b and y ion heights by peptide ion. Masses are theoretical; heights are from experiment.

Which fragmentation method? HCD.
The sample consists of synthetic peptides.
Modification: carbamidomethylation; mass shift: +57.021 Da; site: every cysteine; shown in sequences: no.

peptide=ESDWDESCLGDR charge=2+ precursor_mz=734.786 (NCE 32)
{175.119, 340} (y_1)
{217.082, 60} (b_2)
{290.146, 50} (y_2)
{332.109, 100} (b_3)
{347.167, 310} (y_3)
{460.251, 160} (y_4)
{620.282, 240} (y_5)
{633.215, 20} (b_5)
{707.314, 669} (y_6)
{836.357, 619} (y_7)
{951.384, 999} (y_8)
{1137.463, 280} (y_9)
{1252.490, 180} (y_10)

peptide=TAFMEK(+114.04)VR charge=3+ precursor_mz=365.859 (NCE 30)
{173.092, 410} (b_2)
{175.119, 380} (y_1)
{274.187, 380} (y_2)
{320.160, 140} (b_3)
{388.708, 80} (y_5++)
{451.201, 10} (b_4)
{462.242, 20} (y_6++)
{516.325, 370} (y_3)
{645.368, 999} (y_4)
{776.408, 579} (y_5)
{923.477, 10} (y_6)

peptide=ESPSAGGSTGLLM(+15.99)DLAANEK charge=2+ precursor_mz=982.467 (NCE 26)
{147.113, 10} (y_1)
{276.155, 20} (y_2)
{390.198, 50} (y_3)
{401.167, 10} (b_4)
{461.235, 90} (y_4)
{472.204, 30} (b_5)
{532.273, 90} (y_5)
{586.247, 10} (b_7)
{645.357, 50} (y_6)
{673.279, 20} (b_8)
{746.869, 10} (y_15++)
{760.384, 50} (y_7)
{774.326, 10} (b_9)
{782.388, 30} (y_16++)
{874.430, 999} (y_18++)
{907.419, 80} (y_8)
{917.946, 30} (y_19++)
{944.432, 30} (b_11)
{1020.503, 100} (y_9)
{1057.516, 20} (b_12)
{1133.587, 30} (y_10)
{1190.609, 100} (y_11)
{1291.656, 90} (y_12)
{1378.688, 40} (y_13)
{1435.710, 70} (y_14)
{1492.731, 190} (y_15)
{1563.768, 40} (y_16)
{1650.800, 30} (y_17)

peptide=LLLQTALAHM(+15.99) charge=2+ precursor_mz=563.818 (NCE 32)
{166.053, 120} (y_1)
{227.175, 999} (b_2)
{303.112, 470} (y_2)
{340.259, 90} (b_3)
{374.149, 330} (y_3)
{394.192, 30} (y_7++)
{450.734, 50} (y_8++)
{468.318, 20} (b_4)
{487.233, 200} (y_4)
{558.270, 270} (y_5)
{569.366, 10} (b_5)
{659.318, 739} (y_6)
{787.377, 350} (y_7)
{900.461, 500} (y_8)
{1013.545, 60} (y_9)

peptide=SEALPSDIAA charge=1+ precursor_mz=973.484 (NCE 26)
{217.082, 40} (b_2)
{288.119, 330} (b_3)
{401.203, 140} (b_4)
{498.256, 10} (b_5)
{573.288, 999} (y_6)
{686.372, 90} (y_7)
{700.315, 200} (b_7)
{757.409, 10} (y_8)
{813.399, 170} (b_8)
{884.436, 70} (b_9)

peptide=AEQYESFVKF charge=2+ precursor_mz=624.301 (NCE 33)
{166.086, 190} (y_1)
{201.087, 659} (b_2)
{294.181, 999} (y_2)
{329.146, 360} (b_3)
{393.250, 210} (y_3)
{492.209, 70} (b_4)
{524.261, 10} (y_8++)
{540.318, 140} (y_4)
{621.251, 60} (b_5)
{627.350, 300} (y_5)
{756.393, 270} (y_6)
{855.352, 20} (b_7)
{919.456, 400} (y_7)
{954.420, 10} (b_8)
{1047.515, 210} (y_8)

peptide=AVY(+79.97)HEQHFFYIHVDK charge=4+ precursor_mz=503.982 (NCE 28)
{147.113, 440} (y_1)
{171.113, 210} (b_2)
{249.637, 210} (y_4++)
{262.140, 300} (y_2)
{306.179, 40} (y_5++)
{361.208, 380} (y_3)
{402.542, 130} (y_9+++)
{414.142, 30} (b_3)
{461.245, 130} (y_7++)
{473.184, 270} (b_7++)
{498.267, 450} (y_4)
{533.928, 170} (y_12+++)
{534.779, 150} (y_8++)
{546.719, 320} (b_8++)
{551.201, 50} (b_4)
{551.573, 50} (b_12+++)
{603.309, 120} (y_9++)
{611.351, 160} (y_5)
{614.938, 999} (y_13+++)
{620.253, 480} (b_9++)
{622.938, 240} (b_14+++)
{647.961, 200} (y_14+++)
{680.244, 100} (b_5)
{701.784, 390} (b_10++)
{758.326, 90} (b_11++)
{774.414, 300} (y_6)
{800.389, 50} (y_12++)
{808.303, 130} (b_6)
{921.483, 340} (y_7)
{945.361, 50} (b_7)
{1068.551, 80} (y_8)